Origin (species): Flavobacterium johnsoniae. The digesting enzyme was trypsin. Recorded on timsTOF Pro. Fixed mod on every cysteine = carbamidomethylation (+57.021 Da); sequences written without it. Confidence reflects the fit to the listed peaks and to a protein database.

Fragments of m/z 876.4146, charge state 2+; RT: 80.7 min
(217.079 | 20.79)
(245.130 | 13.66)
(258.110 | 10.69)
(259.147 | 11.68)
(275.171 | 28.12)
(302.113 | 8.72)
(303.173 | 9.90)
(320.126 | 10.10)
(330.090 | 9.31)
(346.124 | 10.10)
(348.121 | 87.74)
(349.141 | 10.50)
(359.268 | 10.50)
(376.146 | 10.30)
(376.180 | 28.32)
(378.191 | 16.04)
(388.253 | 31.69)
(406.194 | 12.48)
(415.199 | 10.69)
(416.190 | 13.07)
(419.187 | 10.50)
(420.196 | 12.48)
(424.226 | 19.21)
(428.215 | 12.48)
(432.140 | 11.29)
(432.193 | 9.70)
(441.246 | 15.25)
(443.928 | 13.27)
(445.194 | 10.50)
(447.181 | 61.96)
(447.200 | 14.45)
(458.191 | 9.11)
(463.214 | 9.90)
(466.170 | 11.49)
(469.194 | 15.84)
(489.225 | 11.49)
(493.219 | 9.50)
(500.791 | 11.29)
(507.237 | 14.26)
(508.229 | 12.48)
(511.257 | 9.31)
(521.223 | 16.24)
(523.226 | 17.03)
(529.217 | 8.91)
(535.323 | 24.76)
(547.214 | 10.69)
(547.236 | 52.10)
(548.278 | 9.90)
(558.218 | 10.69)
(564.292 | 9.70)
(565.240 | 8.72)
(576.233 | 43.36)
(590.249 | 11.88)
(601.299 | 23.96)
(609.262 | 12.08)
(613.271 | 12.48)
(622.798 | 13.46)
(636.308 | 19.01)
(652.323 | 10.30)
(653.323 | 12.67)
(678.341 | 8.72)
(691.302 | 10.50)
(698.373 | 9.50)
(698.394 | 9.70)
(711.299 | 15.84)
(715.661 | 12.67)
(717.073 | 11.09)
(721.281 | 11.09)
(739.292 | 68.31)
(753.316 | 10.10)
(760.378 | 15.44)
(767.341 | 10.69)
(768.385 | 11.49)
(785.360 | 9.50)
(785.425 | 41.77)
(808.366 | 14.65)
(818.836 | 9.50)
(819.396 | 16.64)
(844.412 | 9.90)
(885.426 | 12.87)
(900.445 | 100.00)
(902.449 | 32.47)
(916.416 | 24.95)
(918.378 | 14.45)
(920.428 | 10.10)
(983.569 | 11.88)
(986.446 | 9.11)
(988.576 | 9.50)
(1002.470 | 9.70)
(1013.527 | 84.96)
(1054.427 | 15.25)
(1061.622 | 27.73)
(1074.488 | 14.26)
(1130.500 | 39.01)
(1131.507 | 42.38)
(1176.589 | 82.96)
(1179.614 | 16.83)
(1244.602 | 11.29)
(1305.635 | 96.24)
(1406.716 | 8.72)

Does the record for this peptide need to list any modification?
No reportable modification.

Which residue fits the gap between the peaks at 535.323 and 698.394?
Here the gap is 163.071, a match for tyrosine (Y) with its residue mass of 163.063.

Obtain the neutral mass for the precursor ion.
Using (m/z − 1.00728) × 2, the mass is 1750.815 Da.

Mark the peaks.
b2+ = 217.079, y2+ = 275.171, a3+ = 320.126, b3+ = 348.121, y3+ = 388.253, internal EYI = 406.194, internal SYFL = 511.257, internal EYID = 521.223, y4+ = 535.323, b5-H2O+ = 558.218, b5+ = 576.233, y10++ = 653.323, y5+ = 698.394, a6+ = 711.299, b6-H2O+ = 721.281, b6+ = 739.292, y12++ = 768.385, y6+ = 785.425, y7+ = 900.445, y8+ = 1013.527, b9+ = 1054.427, y9+ = 1176.589, y10+ = 1305.635

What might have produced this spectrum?
TDMVEYIDSYFLQK
Estimated confidence: 99%

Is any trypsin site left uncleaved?
None were missed.

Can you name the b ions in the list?
b2, b3, b5, b6 and b9.

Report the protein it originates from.
DUF4254 domain-containing protein (SAMN05444388_101901, A0A1M6PUS6), residues 82 to 95; number of other genes with the same peptide: 1.

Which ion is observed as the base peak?
m/z 900.445 is labelled y7+, which refers to the last 7 residues (DSYFLQK), charge 1+.